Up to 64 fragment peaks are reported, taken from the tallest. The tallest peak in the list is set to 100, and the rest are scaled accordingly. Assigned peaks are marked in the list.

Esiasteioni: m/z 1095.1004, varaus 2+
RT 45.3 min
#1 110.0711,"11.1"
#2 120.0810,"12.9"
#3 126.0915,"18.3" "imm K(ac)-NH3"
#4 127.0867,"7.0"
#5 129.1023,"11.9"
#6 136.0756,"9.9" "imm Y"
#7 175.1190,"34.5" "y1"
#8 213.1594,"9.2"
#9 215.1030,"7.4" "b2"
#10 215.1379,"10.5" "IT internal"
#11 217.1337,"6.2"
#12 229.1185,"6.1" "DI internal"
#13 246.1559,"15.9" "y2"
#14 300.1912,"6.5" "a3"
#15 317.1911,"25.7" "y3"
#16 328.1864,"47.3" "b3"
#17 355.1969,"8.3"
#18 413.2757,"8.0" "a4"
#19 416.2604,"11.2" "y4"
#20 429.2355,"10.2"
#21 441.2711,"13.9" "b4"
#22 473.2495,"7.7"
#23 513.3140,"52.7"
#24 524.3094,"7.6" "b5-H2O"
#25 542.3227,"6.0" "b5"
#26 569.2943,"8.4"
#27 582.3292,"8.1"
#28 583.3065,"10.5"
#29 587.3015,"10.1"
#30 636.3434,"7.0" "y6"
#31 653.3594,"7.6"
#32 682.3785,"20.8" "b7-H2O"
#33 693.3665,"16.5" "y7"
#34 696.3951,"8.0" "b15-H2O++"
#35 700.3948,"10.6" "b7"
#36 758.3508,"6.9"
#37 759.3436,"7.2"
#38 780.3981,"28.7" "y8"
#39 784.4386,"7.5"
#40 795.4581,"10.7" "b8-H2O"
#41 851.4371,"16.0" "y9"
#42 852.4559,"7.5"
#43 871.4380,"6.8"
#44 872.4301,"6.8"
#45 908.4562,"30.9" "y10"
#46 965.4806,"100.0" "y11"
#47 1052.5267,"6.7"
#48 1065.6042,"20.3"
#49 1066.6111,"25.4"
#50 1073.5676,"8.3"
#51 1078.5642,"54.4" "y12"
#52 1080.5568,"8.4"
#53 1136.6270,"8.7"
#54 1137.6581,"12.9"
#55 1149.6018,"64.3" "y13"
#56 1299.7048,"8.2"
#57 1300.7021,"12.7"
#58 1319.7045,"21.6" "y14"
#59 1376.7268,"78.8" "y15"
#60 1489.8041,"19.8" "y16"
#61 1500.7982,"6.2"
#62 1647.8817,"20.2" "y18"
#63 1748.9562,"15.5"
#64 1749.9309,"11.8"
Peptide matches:
* VDIITGTLGK(+42.01)ALGGASGGYVAAR - very strong
PTMs: acetylation on K10; Molecular formula: C96H161N27O31; Bond coverage: 19 of 22; Protein: 2-amino-3-ketobutyrate coenzyme A ligase (kbl, Q9L232); Protein positions: 236-258; Species: Streptomyces coelicolor; Order not shown by the fragments: V1-D2, G6-T7, G18-Y19

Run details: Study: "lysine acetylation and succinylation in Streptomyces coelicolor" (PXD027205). The biological source of the sample is Streptomyces coelicolor. Sample details: strain: M145; material: mycelium cells; medium: TSB with 50 mM glucose; time: log phase, 2 days. Digest: trypsin. How were the spectra acquired? On Q Exactive HF-X, using HCD.